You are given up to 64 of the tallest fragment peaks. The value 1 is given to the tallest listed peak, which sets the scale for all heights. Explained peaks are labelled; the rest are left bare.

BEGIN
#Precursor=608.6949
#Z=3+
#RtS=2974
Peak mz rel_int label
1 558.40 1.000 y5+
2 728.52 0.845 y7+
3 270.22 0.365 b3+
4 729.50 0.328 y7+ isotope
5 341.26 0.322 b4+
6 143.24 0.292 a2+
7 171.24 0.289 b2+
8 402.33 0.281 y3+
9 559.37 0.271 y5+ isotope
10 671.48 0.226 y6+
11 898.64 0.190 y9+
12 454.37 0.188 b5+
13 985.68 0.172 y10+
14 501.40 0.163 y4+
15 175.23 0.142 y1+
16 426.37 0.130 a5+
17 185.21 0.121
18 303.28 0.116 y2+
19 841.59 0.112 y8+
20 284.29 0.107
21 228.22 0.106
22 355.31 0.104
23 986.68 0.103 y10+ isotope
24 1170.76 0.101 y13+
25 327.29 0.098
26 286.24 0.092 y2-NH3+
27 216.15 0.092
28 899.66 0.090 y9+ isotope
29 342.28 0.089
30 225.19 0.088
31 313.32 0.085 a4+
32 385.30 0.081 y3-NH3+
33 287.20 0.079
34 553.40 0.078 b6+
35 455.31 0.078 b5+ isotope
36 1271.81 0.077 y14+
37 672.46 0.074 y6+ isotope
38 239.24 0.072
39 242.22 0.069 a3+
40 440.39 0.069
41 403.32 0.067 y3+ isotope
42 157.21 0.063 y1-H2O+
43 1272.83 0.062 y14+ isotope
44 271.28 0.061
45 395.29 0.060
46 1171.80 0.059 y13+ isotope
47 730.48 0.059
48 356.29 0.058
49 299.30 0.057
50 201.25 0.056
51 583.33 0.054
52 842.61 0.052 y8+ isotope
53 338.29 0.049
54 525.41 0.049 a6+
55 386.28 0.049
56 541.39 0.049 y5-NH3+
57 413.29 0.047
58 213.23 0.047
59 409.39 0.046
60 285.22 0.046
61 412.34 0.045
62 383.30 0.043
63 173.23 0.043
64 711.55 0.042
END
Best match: GLVALVTGGASGLGLGVVQR, 99%
Precursor mass error: -0.0 ppm | Intensity explained: 78% | Bonds covered: 16 of 19 | Precursor neutral mass: 1823.063 Da | Order not shown by the fragments: G1-L2, G8-A10

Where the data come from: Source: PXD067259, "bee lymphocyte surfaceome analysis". The biological source of the sample is Apis mellifera. Sample conditions: material: hemocytes; extract: cell-surface tryptic shaving peptides. The digest was prepared with trypsin. Acquisition details: instrument Orbitrap Exploris 240, fragmentation HCD. Fragment m/z values are accurate only to about 0.5.